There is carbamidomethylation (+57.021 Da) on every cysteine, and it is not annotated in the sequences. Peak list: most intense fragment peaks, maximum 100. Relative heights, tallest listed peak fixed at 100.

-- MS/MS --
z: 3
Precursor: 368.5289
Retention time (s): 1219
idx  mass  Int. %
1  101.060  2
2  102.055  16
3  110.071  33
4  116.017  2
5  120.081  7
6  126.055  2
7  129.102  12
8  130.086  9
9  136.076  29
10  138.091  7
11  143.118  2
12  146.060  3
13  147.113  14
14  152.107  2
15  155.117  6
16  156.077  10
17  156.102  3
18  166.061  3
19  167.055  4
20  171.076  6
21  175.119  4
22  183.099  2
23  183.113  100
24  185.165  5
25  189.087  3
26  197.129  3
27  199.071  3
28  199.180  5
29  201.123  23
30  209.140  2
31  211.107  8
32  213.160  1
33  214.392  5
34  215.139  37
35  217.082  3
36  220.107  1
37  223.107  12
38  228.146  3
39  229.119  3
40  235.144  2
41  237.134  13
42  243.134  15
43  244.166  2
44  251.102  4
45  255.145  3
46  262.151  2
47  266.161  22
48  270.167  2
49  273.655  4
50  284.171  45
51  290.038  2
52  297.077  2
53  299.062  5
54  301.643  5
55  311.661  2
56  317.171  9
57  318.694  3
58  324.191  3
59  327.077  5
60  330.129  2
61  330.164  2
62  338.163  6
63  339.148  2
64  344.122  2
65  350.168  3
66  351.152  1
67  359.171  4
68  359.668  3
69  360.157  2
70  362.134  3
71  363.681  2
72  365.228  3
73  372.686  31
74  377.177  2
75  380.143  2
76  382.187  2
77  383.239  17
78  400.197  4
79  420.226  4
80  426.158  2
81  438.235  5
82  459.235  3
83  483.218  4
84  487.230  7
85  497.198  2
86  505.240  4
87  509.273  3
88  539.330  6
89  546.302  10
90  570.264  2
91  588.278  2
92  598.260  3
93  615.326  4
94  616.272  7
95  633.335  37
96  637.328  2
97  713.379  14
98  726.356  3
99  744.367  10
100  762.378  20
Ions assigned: y1 +K 147.113; y2 +H 284.171; y3 +V 383.239; y4 +Y 546.302; y4++ 273.655; y5 +S 633.335; y5++ 317.171; y6 +E 762.378; y7++ +L 438.235; b2 +EV 229.119; y1-H2O 129.102; y1-NH3 130.086; y2-H2O 266.161; y3-H2O 365.228; y5-H2O 615.326; y6-H2O 744.367; y6-H2O++ 372.686; b2-H2O 211.107; b3-H2O 324.191; a1 102.055; a2 201.123; internal VL-CO 185.165; internal ES-CO 189.087; internal ES-H2O 199.071; internal VH-CO 209.140; internal VL 213.160; internal LE-CO 215.139; internal ES 217.082; internal SY-CO 223.107; internal VH 237.134; internal LE 243.134; internal SY 251.102; internal LES 330.164; internal SYV 350.168; internal ESY-H2O 362.134; internal ESY 380.143; internal YVH 400.197; internal SYVH 487.230; immonium H 110.071; immonium Y 136.076
Best candidate: EVLESYVHK
Estimated confidence: very strong, 99%
Modified residues: none | Calculated monoisotopic mass: 1102.5659 Da | Precursor mass error: -0.9 ppm | Bonds covered: 7 of 8 | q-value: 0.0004 | Order taken from the database: E1-V2

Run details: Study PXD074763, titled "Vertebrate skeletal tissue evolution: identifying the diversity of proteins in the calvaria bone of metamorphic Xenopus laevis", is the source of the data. Organism: Xenopus laevis. Conditions of this sample: material: calvaria bone (frontoparietal); time: stage NF60 (metamorphic tadpole). The protease here was trypsin. Instrument and fragmentation method: Q Exactive HF-X, HCD.